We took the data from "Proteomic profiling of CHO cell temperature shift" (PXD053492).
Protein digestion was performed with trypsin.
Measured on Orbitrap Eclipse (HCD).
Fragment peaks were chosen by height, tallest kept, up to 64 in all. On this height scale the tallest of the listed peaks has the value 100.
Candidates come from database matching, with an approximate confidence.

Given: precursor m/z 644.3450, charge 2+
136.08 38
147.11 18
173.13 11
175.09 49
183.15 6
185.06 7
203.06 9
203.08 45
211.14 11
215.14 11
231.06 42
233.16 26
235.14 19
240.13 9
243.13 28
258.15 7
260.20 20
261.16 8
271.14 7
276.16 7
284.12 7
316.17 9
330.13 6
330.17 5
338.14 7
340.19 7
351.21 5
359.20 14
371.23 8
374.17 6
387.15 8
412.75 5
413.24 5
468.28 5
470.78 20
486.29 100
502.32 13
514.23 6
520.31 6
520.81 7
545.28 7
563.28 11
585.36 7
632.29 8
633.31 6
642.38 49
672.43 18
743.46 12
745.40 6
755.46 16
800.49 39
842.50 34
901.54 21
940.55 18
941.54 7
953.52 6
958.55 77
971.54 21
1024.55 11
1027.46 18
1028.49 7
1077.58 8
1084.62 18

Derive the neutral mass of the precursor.
Multiplying (m/z − 1.00728) by 2 gives a neutral mass of 1286.675 Da.

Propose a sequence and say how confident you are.
DDVGTGAGLLEIK [99%]

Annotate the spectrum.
{"958.55": "y10", "231.06": "b2", "800.49": "y8", "901.54": "y9", "260.20": "y2", "470.78": "y10-18^2", "147.11": "y1", "940.55": "y10-18", "672.43": "y6", "502.32": "y4", "743.46": "y7", "203.06": "a2", "240.13": "internal VGT-18", "387.15": "b4", "371.23": "y3-18", "520.81": "y11-18^2 13C", "1028.49": "b11", "258.15": "internal VGT", "941.54": "y10-17", "520.31": "y11-18^2", "330.13": "b3", "413.24": "internal GLLE"}

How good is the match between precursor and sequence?
The deviation from the calculated m/z of 644.3432 is +2.8 ppm.